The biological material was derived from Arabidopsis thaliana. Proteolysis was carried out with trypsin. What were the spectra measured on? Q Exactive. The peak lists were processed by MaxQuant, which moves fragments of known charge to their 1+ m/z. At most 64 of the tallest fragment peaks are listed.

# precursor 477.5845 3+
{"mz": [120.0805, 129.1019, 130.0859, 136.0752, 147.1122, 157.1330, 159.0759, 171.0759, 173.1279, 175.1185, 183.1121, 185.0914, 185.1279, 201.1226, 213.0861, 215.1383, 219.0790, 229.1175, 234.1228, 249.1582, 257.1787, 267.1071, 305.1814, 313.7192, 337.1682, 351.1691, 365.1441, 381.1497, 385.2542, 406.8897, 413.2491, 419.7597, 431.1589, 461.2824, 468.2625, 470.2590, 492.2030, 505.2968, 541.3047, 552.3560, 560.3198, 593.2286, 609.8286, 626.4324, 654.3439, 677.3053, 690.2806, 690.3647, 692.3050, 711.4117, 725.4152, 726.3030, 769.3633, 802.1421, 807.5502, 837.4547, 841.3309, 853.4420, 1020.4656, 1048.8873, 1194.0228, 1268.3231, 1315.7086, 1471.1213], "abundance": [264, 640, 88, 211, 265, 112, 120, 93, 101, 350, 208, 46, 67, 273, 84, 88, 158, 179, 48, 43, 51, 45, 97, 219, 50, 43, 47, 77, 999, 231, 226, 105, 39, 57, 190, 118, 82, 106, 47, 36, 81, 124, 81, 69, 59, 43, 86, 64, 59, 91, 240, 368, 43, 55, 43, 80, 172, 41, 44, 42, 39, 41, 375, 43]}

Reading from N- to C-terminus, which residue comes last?
Arginine, R.

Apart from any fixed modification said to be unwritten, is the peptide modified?
No.

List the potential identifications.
{"DPHENPDIKPIR": "confident"}

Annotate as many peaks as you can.
175.1185 -> y1, 185.0914 -> a2, 213.0861 -> b2, 257.1787 -> y4(2+), 313.7192 -> y5(2+), 381.1497 -> HEN internal, 385.2542 -> y3, 406.8897 -> y10(3+), 419.7597 -> y7(2+), 468.2625 -> y8-NH3(2+), 541.3047 -> y9(2+), 593.2286 -> b5, 609.8286 -> y10(2+), 626.4324 -> y5, 690.2806 -> b6, 1315.7086 -> y11